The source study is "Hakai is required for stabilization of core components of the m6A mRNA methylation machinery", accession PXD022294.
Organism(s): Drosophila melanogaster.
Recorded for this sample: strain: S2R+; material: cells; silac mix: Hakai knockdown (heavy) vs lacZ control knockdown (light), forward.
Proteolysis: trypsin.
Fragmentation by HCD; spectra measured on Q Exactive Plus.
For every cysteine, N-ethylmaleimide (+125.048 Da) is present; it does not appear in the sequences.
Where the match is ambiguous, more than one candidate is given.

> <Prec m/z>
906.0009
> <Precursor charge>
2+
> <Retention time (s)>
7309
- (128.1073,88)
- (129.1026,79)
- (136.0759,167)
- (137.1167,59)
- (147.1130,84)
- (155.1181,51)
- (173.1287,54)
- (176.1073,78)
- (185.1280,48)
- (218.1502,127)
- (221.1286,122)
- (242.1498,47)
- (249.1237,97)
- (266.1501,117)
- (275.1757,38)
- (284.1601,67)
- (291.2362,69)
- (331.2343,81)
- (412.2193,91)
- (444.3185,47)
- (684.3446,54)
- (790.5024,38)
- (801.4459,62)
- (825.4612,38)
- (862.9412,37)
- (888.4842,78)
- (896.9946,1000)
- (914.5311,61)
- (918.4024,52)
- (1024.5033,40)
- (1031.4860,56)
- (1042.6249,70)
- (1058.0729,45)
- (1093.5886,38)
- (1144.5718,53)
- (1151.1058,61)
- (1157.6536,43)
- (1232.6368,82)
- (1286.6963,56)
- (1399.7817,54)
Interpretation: [Acetyl]-LQQLEDKLNNELLAK
Posterior probability: 0.85
Could also be: none of these (0.15)
PTMs: acetylation on the N-terminus
Chemical formula: C79H135N21O27
Intensity explained: 63%
Cleavages seen: 11 of 14
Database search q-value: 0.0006
Taxon: Bos taurus
Fragment annotation: 128.1073 [a1+]; 129.1026 [y1-H2O+]; 147.1130 [y1+]; 185.1280 [internal LA]; 218.1502 [y2+]; 242.1498 [internal QL]; 266.1501 [b2-H2O+]; 284.1601 [b2+]; 331.2343 [y3+]; 412.2193 [b3+]; 444.3185 [y4+]; 684.3446 [b11++]; 801.4459 [y7+]; 896.9946 [p-H2O++]; 914.5311 [y8+]; 1042.6249 [y9+]; 1157.6536 [y10+]; 1286.6963 [y11+]; 1399.7817 [y12+]